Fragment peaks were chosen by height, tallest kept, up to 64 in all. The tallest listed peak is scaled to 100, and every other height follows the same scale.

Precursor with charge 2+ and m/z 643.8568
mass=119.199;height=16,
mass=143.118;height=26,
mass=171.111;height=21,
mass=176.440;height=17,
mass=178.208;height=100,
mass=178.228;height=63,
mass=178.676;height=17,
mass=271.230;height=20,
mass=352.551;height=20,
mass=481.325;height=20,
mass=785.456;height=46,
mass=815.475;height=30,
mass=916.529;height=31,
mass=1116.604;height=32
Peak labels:
m/z 815.475: y6
m/z 916.529: y7
m/z 1116.604: y9
m/z 171.111: b2
m/z 143.118: a2
Potential peptides:
1. AVEATGEK(+114.04)VLR, highly likely
Calculated mass: 1285.6990 Da; Explained intensity: 31%; Cleavages seen: 3 of 10; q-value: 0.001; Protein: Protein UXT (UXT, Q9UBK9); Location: 9-19; Taxon: Homo sapiens; Neutral mass: 1285.699 Da

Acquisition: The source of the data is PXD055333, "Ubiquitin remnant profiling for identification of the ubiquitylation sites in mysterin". The analysed material came from Homo sapiens. Protease: trypsin. The instrument in this experiment was Orbitrap Fusion Lumos; ions were fragmented by HCD.